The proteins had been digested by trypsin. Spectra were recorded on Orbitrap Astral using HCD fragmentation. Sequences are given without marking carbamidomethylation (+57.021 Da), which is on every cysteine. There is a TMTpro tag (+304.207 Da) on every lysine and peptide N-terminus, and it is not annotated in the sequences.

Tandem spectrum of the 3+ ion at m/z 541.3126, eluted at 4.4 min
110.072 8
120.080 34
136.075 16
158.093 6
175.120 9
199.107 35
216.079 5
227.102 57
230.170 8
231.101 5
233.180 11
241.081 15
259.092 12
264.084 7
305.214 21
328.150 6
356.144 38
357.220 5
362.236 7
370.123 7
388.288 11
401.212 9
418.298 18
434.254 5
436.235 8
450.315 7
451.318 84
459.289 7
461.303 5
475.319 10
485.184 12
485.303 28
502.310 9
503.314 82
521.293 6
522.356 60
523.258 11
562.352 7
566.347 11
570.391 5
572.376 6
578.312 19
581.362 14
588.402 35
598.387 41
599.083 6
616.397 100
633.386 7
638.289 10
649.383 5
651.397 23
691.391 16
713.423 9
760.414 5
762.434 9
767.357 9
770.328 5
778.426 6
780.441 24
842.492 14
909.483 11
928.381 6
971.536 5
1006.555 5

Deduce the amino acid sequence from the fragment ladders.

Neutral precursor mass: 1620.916 Da, from m/z 541.3126 at charge 3+.

y-ion ladder, read starting at the C-terminus, from H2O plus a proton (19.018):
y1 451.318: +432.300 = K(+304.21)
y2 522.356: +71.038 = A
y3 651.397: +129.041 = E
y4 780.441: +129.044 = E
y5 909.483: +129.042 = E
Whole peptide (MH+) minus the last y ion: 712.44 = residues not identified by this step

We read the b series from the N-terminus, starting from a proton (1.007):
b2 503.314: +502.307 = a gap, perhaps P + T, after taking off the terminal +304.21
b3 616.397: +113.083 = L/I
b5 842.492: +226.095 = a gap, perhaps E + P
b6 971.536: +129.044 = E
Delta (MH+ - H2O - last b): 632.38 = residues not identified by this step

b 616.397 plus y 909.483 differs from the neutral mass plus two protons by 97.05 = P

Partial sequence: [502.307 Da]LPEEEAK. Mass does not tell L from I, so L stands for either.

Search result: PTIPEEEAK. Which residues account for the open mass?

(tmtpro)-PT weighs 502.308, for the gap of 502.307.
The whole peptide comes to 1620.922 Da, against 1620.916 measured.

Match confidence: near certain, 99%
Labelled peaks:
y1 +K 451.318
y2 +A 522.356
y3 +E 651.397
y4 +E 780.441
y5 +E 909.483
b2 +PT 503.314
b3 +I 616.397
b5 +PE 842.492
b6 +E 971.536
y3-18 633.386
y4-18 762.434
b2-18 485.303
b3-18 598.387
a2 475.319
a3 588.402
int. PE-28 199.107
int. PE 227.102
int. EE-18 241.081
int. EE 259.092
int. PEE 356.144
int. PEEE 485.184
intact tag 305.214